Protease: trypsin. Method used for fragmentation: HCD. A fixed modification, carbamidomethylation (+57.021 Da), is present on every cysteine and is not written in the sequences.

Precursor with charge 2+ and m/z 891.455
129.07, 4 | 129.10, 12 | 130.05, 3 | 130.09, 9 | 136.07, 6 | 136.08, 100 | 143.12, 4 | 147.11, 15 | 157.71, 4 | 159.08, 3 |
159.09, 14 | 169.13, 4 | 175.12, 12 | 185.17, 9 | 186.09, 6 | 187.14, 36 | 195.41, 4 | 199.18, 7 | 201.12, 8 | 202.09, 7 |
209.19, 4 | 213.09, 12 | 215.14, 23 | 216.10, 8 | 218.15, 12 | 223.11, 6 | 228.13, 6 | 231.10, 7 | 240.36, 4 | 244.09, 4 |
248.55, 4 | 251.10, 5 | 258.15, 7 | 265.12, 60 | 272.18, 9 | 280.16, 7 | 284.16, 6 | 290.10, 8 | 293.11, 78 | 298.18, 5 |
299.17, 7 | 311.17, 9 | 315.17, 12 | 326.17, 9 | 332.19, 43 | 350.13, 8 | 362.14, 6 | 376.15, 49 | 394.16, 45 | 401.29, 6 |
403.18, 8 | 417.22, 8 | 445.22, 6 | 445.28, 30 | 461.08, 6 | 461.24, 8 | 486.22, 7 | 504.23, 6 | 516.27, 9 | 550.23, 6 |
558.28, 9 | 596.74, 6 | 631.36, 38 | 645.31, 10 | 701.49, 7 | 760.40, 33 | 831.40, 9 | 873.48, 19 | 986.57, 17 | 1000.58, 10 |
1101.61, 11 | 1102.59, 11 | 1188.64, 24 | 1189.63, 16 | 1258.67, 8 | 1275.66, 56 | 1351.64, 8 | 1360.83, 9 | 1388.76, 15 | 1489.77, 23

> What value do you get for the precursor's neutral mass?
Multiplying (m/z − 1.00728) by 2 gives a neutral mass of 1780.895 Da.

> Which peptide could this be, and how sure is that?
YETLSSDLLEWINAK [99%]

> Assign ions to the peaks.
129.10: y1-H2O; 130.09: y1-NH3; 136.08: immonium Y; 147.11: y1; 159.09: immonium W; 186.09: internal NA; 187.14: internal TL-CO; 201.12: y2-NH3; 213.09: internal ET-H2O; 215.14: internal TL; 218.15: y2; 228.13: internal IN; 231.10: internal ET; 265.12: a2; 290.10: internal SSD; 293.11: b2; 299.17: internal INA; 315.17: y3-NH3; 332.19: y3; 376.15: b3-H2O; 394.16: b3; 403.18: internal LSSD; 445.28: y4; 631.36: y5; 760.40: y6; 873.48: y7; 986.57: y8; 1275.66: y11; 1388.76: y12

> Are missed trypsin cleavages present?
Count: 0.